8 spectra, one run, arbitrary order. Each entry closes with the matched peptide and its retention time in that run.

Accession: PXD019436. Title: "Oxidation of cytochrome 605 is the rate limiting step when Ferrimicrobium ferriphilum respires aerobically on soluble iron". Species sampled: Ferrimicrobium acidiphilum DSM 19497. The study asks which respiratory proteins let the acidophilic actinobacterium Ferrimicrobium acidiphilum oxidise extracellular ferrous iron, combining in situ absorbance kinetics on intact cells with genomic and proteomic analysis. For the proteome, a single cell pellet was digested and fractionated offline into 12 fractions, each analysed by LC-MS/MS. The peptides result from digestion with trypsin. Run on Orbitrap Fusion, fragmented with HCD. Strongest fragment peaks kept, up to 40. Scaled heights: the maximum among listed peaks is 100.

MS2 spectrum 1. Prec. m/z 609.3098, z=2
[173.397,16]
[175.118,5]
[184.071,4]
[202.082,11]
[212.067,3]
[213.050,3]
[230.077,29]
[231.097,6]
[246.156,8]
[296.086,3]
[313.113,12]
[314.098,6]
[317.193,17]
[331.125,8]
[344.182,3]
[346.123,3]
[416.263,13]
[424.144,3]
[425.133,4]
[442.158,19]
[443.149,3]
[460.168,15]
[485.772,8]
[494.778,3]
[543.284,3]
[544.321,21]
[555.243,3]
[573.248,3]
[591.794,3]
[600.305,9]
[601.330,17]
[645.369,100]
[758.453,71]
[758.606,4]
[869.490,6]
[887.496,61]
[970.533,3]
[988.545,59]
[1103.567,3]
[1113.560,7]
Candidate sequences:
1) NDTEITQVAAR	secure
Fragment ions:
y1 +R 175.118
y2 +A 246.156
y3 +A 317.193
y4 +V 416.263
y5 +Q 544.321
y6 +T 645.369
y7 +I 758.453
y8 +E 887.496
y9 +T 988.545
y9^2 494.778
y10 +D 1103.567
b2 +ND 230.077
b3 +T 331.125
b4 +E 460.168
b5 +I 573.248
y8-H2O 869.490
y9-H2O 970.533
y9-H2O^2 485.772
y10-H2O^2 543.284
b2-H2O 212.067
b2-NH3 213.050
b3-H2O 313.113
b3-NH3 314.098
b4-H2O 442.158
b5-H2O 555.243
a2 202.082
p-H2O^2 600.305
int TE 231.097
int TEI 344.182
int DTE 346.123
Recorded at 24.1 min

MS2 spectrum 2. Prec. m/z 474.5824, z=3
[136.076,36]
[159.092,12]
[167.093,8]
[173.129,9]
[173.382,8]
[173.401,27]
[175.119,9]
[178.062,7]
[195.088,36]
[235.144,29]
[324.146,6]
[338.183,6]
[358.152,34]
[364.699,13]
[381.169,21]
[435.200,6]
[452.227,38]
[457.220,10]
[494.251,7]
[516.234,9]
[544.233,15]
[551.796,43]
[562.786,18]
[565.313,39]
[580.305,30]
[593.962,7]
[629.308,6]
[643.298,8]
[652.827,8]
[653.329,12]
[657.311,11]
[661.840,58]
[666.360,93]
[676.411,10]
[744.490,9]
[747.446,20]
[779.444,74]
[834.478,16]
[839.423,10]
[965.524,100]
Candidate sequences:
1) VYGHWITINYR	secure
Fragment ions:
y1 +R 175.119
y2 +Y 338.183
y3 +N 452.227
y4 +I 565.313
y5 +T 666.360
y6 +I 779.444
y7 +W 965.524
y8^2 +H 551.796
y9^2 +G 580.305
y10^2 +Y 661.840
b4 457.220
b5 +W 643.298
y3-NH3 435.200
y10-H2O^2 652.827
y10-NH3^2 653.329
b7-H2O 839.423
a2 235.144
int GH-CO 167.093
int GH 195.088
int HW 324.146
int YGH 358.152
int GHW 381.169
int GHWI 494.251
int YGHW 544.233
immonium Y 136.076
immonium W 159.092
Recorded at 34.2 min

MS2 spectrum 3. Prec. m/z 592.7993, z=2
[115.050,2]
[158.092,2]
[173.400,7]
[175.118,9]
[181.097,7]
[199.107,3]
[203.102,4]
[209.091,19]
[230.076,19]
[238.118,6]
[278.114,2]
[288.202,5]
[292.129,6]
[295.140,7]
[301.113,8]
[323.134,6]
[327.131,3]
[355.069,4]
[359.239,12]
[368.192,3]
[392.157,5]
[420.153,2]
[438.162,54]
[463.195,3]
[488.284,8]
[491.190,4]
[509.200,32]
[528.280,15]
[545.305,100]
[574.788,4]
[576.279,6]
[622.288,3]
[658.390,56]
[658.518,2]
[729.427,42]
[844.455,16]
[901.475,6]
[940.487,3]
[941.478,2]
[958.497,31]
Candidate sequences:
1) EPGGDALGEAIR	secure
Fragment ions:
y1 +R 175.118
y2 +I 288.202
y3 +A 359.239
y4 +E 488.284
y5 +G 545.305
y6 +L 658.390
y7 +A 729.427
y8 +D 844.455
y9 +G 901.475
y10 +G 958.497
y11^2 +P 528.280
y1-NH3 158.092
y10-H2O 940.487
y10-NH3 941.478
b2-H2O 209.091
b4-H2O 323.134
b5-H2O 438.162
b6-H2O 509.200
b7-H2O 622.288
a2 199.107
int GG 115.050
int GGD 230.076
int GGDA 301.113
int PGGD 327.131
Recorded at 28.5 min

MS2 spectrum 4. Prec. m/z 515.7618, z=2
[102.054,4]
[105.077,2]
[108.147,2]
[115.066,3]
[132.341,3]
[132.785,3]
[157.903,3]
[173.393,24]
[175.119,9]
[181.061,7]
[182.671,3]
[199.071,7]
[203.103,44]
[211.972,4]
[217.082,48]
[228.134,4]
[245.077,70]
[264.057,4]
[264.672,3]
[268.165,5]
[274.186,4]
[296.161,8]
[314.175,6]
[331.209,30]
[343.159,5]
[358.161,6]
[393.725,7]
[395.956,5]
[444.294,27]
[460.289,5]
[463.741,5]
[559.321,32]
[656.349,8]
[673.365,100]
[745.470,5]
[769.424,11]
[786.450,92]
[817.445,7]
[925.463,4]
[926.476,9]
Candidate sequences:
1) DELNDLGVR	secure
Fragment ions:
y1 +R 175.119
y2 +V 274.186
y3 +G 331.209
y4 +L 444.294
y5 +D 559.321
y6 +N 673.365
y7 +L 786.450
y7^2 393.725
b2 +DE 245.077
b3 +L 358.161
y7-NH3 769.424
a2 217.082
int LN 228.134
int LND 343.159
immonium E 102.054
Recorded at 30.3 min

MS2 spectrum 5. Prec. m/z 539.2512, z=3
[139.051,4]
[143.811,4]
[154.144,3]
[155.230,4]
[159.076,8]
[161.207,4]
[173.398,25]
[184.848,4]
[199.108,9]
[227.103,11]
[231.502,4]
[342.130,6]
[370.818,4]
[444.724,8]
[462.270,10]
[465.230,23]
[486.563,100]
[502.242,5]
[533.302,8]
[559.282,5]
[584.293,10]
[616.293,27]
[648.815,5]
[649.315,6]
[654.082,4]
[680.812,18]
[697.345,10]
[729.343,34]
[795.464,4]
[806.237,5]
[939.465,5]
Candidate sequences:
1) SAPEDIDAM(+15.99)HASLSR	secure
Fragment ions:
y4 462.270
y5 +A 533.302
y8^2 +AM(+15.99)H 444.724
y9^2 +D 502.242
y11^2 +DI 616.293
y12^2 +E 680.812
y13^2 +P 729.343
y13^3 486.563
b2 +SA 159.076
y9-CH4SO 939.465
y11-CH4SO^2 584.293
y12-CH4SO^2 648.815
y13-CH4SO^2 697.345
int PED 342.130
y12-CH4SO^2 isotope 649.315
Recorded at 23.7 min

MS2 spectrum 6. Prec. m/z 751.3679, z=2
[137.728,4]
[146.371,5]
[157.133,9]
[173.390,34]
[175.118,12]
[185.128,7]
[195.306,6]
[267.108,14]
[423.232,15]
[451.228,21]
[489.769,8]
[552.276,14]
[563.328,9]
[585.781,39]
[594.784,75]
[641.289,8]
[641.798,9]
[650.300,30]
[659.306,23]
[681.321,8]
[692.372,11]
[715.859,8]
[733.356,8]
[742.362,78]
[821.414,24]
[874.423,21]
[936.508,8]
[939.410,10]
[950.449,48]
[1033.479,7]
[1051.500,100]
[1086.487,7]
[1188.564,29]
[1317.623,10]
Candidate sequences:
1) ALEHTEEEFAAVR	secure
Fragment ions:
y1 +R 175.118
y5 563.328
y6 +E 692.372
y7 +E 821.414
y8 +E 950.449
y9 +T 1051.500
y10 +H 1188.564
y10^2 594.784
y11 +E 1317.623
y11^2 659.306
y12^2 +L 715.859
b2 +AL 185.128
b4 +EH 451.228
b5 +T 552.276
b6 +E 681.321
b8 +EE 939.410
b9 +F 1086.487
y9-H2O 1033.479
y10-H2O^2 585.781
y11-H2O^2 650.300
a2 157.133
a4 423.232
p-H2O^2 742.362
int EH 267.108
Recorded at 28.0 min

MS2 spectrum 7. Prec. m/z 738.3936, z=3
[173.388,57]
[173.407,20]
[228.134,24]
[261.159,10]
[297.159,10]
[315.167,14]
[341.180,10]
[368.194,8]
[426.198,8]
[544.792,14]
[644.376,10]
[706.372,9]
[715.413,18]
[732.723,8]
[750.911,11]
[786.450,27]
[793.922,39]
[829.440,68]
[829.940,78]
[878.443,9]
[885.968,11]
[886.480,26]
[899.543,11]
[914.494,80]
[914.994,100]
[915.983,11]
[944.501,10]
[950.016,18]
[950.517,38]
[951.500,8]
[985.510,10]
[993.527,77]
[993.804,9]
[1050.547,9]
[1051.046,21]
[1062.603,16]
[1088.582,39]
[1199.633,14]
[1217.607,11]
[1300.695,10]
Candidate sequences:
1) LNSAGLASAQTHYLAALNLER	secure
Fragment ions:
y5 644.376
y6 +A 715.413
y7 +A 786.450
y8 +L 899.543
y9 +Y 1062.603
y11 +TH 1300.695
y14^2 +SAQ 793.922
y15^2 +A 829.440
y16^2 +L 885.968
y17^2 +G 914.494
y18^2 +A 950.016
y19^2 +S 993.527
y20^2 +N 1050.547
b2 +LN 228.134
b3 +S 315.167
y12-NH3^2 706.372
b3-H2O 297.159
b4-H2O 368.194
b5-NH3 426.198
p-NH3^3 732.723
y15^2 isotope 829.940
y17^2 isotope 914.994
y18^2 isotope 950.517
y20^2 isotope 1051.046
Recorded at 37.9 min

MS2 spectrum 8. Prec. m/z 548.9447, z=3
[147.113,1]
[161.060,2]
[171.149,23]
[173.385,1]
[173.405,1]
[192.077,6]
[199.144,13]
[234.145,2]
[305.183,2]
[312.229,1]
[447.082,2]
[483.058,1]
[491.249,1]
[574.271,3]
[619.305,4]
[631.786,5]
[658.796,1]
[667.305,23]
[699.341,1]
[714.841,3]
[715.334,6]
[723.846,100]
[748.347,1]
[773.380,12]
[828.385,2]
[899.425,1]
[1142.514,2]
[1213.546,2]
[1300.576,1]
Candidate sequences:
1) VVLADRNEEAGGEASK	secure
Fragment ions:
y1 +K 147.113
y2 +S 234.145
y3 +A 305.183
y5 +GE 491.249
y7 +AG 619.305
y8 +E 748.347
y11^2 +RNE 574.271
y12^2 +D 631.786
y13^2 +A 667.305
y14^2 +L 723.846
y15^2 +V 773.380
b2 +VV 199.144
b3 +L 312.229
y13-NH3^2 658.796
y14-H2O^2 714.841
y14-NH3^2 715.334
a2 171.149
Recorded at 20.3 min